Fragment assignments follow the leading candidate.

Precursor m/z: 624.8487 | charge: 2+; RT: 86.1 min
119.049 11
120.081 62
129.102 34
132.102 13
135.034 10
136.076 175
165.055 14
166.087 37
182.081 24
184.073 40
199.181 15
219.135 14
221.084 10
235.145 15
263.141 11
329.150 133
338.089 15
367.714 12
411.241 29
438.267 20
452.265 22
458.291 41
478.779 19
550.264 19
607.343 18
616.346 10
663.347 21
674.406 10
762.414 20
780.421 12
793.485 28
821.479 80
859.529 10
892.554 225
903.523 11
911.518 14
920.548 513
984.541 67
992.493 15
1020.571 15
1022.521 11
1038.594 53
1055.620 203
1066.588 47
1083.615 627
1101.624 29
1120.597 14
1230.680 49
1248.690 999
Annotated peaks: Imm-F 120.081 | Imm-Y 136.076 | y1 166.087 | int VY-CO 235.145 | int VY 263.141 | y2 329.150 | b7++ 411.241 | b8-NH3++ 452.265 | b6 674.406 | a7 793.485 | b7 821.479 | a8 892.554 | b8-NH3 903.523 | b8 920.548 | y8 992.493 | a9 1055.620 | b9-NH3 1066.588 | b9 1083.615 | y9 1120.597 | parent 1248.690
Sequences that fit: {"KKRGFGFVYF": "99%"}
Chemical formula: C63H89N15O12
Error: +1.1 ppm
Species: Homo sapiens

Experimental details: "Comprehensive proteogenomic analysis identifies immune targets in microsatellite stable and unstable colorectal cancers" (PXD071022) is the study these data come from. The analysed material came from Homo sapiens. The sample: material: primary tumor tissue (colon); clinical group: colorectal adenocarcinoma; extract: HLA class I peptides (W6/32 immunoprecipitation). Protease digestion: not performed. Instrument of acquisition: Orbitrap Ascend.